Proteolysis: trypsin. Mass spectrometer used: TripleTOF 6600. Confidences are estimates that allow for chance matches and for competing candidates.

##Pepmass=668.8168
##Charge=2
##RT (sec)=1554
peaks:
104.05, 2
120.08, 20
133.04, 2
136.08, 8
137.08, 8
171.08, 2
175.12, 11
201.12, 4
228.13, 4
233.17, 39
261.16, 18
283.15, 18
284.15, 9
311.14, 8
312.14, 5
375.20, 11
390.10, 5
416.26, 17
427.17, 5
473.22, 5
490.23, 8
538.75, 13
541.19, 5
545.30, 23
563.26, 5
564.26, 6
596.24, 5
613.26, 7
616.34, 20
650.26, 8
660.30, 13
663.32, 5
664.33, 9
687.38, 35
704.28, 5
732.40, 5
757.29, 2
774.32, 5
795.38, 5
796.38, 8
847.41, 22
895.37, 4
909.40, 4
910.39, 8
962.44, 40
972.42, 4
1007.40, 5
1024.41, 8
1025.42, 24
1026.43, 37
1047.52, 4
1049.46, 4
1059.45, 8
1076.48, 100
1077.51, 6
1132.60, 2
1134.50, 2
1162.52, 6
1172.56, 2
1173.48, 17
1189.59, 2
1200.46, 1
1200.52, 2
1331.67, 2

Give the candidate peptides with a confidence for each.
FLNDC[Carbamidomethyl]AAEQIR (0.99)

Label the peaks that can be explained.
175.12 [y1 +R], 416.26 [y3 +QI], 545.30 [y4 +E], 616.34 [y5 +A], 687.38 [y6 +A], 847.41 [y7 +C[Carbamidomethyl]], 962.44 [y8 +D], 1076.48 [y9 +N], 538.75 [y9^2], 1189.59 [y10 +L], 261.16 [b2 +FL], 375.20 [b3 +N], 490.23 [b4 +D], 650.26 [b5 +C[Carbamidomethyl]], 1049.46 [b9], 1162.52 [b10 +I], 1059.45 [y9-17], 1172.56 [y10-17], 704.28 [b6-17], 774.32 [b7-18], 233.17 [a2], 660.30 [prec-17^2], 120.08 [immonium F]

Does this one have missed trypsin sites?
Zero missed sites.